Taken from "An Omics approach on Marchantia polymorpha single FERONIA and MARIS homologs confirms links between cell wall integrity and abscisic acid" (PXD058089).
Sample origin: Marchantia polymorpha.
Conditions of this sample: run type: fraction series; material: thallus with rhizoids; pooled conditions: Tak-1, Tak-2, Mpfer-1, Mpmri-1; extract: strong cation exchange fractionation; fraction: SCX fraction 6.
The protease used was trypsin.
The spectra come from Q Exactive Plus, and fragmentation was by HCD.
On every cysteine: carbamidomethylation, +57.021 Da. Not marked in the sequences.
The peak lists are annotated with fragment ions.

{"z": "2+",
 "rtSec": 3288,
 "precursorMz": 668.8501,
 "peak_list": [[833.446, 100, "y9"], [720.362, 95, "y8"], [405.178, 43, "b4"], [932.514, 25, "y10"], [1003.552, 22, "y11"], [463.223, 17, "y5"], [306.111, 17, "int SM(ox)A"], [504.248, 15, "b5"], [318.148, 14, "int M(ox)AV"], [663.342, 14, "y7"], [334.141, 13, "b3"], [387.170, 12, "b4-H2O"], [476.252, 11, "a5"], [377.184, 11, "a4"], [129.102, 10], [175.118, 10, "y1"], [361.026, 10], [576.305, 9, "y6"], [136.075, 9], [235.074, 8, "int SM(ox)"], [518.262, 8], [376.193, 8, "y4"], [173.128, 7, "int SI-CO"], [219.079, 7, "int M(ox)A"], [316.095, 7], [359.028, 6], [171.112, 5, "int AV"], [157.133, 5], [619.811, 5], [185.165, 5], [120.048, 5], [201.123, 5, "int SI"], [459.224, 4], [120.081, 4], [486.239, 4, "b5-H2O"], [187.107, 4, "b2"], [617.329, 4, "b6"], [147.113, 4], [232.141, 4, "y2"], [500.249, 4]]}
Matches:
* VSM(ox)AVLGSISGSGR - 0.98
Molecular formula: C54H97N17O20S | Intensity explained: 85% | Protein match: phosphoribosylformylglycinamidine synthase (AXG93_2015s1190, A0A176W4C9) | Protein's organism: Marchantia polymorpha | Precursor neutral mass: 1335.686 Da